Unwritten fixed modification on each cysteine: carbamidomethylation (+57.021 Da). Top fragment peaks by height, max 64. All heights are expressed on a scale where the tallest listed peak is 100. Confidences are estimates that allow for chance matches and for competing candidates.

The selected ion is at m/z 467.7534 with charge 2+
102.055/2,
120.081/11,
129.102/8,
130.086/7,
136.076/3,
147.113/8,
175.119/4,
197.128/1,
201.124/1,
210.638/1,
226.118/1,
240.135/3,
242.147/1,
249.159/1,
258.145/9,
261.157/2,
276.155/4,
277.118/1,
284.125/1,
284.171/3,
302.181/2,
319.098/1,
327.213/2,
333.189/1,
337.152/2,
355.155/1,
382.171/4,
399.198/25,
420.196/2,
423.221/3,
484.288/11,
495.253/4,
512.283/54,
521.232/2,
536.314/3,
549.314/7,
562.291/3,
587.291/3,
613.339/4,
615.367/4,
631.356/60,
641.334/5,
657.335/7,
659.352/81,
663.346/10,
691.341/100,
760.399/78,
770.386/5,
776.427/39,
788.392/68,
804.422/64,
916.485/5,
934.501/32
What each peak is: 102.055 -> imm E, 120.081 -> imm F, 129.102 -> y1-H2O, 130.086 -> y1-NH3, 147.113 -> y1, 258.145 -> y2-H2O, 276.155 -> y2, 284.171 -> b2, 382.171 -> b3-NH3, 399.198 -> b3, 423.221 -> y3, 484.288 -> a4, 495.253 -> b4-NH3, 512.283 -> b4, 631.356 -> a5, 641.334 -> b5-H2O, 659.352 -> b5, 760.399 -> a6, 770.386 -> b6-H2O, 788.392 -> b6, 934.501 -> precursor
Leading candidate: [Formyl]-VRDLFEK
Probability: 85%
Close rivals: nothing close
Modified residues: formylation on the N-terminus
Chemical formula: C42H67N11O13
Mass error: +0.3 ppm
Backbone bonds with an ion: 5 of 6
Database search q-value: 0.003
From protein: AAA+ ATPase domain-containing protein (CHLRE_12g485800v5, A8IL08)
Residues: 341-347
Taxon: Chlamydomonas reinhardtii

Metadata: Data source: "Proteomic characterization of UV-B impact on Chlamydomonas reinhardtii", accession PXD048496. Sample: Chlamydomonas reinhardtii. The sample: material: cells, membrane-enriched pellet; treatment: UV-B; time: 16 h; medium: High Salt Medium. Digestion enzyme: trypsin. The experiment used Q Exactive HF as its mass spectrometer.